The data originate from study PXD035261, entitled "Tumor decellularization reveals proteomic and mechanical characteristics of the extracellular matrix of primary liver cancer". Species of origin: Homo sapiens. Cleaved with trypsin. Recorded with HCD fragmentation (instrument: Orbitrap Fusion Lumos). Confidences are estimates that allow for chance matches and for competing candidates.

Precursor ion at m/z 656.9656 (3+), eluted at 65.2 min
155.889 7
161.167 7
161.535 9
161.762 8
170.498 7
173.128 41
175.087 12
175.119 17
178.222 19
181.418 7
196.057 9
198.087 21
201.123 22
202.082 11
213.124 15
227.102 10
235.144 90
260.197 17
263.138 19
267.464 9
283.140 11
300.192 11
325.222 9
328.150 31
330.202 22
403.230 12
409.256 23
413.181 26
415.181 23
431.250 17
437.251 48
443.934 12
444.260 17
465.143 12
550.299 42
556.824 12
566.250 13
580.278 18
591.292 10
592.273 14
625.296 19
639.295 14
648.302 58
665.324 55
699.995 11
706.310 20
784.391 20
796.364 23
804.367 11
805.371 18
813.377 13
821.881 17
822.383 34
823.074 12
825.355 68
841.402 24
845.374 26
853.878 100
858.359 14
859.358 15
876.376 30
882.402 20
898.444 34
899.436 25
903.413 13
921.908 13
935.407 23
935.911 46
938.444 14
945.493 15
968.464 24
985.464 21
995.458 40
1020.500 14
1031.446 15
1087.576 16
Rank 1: VYDGKM[Oxidation]YTGLC[Carbamidomethyl]N[Deamidated]FVER [99%]
Formula: C86H129N21O28S2
Theoretical neutral mass: 1967.8757 Da
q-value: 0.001
Source protein: Metalloproteinase inhibitor 3 (TIMP3, P35625)
Protein's organism: Homo sapiens
Order taken from the database: G4-T8, V14-E15
Assigned peaks:
175.119: y1
235.144: a2
263.138: b2
403.230: y3
413.181: y6++
550.299: y4
648.302: y5-NH3
665.324: y5
796.364: y13++
821.881: y14-CH4SO++
822.383: y14-CH4SO++ isotope
825.355: y6
853.878: y14++
903.413: y15-CH4SO++
935.407: y15++
935.911: y15++ isotope
938.444: y7
995.458: y8
1031.446: b9